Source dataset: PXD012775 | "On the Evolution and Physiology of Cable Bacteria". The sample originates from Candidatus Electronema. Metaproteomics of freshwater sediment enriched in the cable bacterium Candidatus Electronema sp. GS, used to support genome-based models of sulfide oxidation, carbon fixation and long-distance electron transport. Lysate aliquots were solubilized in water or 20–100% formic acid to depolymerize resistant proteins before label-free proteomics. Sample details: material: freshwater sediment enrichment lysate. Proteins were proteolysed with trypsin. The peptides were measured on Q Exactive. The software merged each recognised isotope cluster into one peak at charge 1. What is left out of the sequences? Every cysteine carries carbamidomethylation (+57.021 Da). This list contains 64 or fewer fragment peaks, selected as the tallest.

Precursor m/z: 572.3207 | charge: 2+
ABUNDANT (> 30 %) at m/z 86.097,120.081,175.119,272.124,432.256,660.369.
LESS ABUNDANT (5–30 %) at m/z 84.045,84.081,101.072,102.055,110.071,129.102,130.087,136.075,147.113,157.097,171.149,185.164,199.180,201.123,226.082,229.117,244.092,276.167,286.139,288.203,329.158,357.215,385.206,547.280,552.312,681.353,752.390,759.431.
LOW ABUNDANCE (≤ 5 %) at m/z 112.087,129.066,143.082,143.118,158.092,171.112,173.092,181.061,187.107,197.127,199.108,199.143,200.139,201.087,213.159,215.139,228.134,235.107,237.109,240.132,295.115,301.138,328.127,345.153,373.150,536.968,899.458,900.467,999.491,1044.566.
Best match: VGDLVLDGSIR - 99%
Modified residues: none | Calculated monoisotopic mass: 1142.6295 Da | Bonds covered: 9 of 10 | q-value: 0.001 | Protein: ATP synthase subunit delta (atpH, A0A521G3M0) | Observed mass: 1142.627 Da
Ion assignments: 86.10 is imm L/I, 112.09 is imm R-17, 129.10 is a2, 157.10 is b2, 158.09 is y1-17, 175.12 is y1, 185.16 is internal LV-28, 201.12 is internal SI, 213.16 is internal LV, 229.12 is internal DL, 272.12 is b3, 286.14 is internal GDL, 288.20 is y2, 357.22 is a4, 385.21 is b4, 432.26 is y4, 547.28 is y5, 660.37 is y6, 759.43 is y7, 1044.57 is y10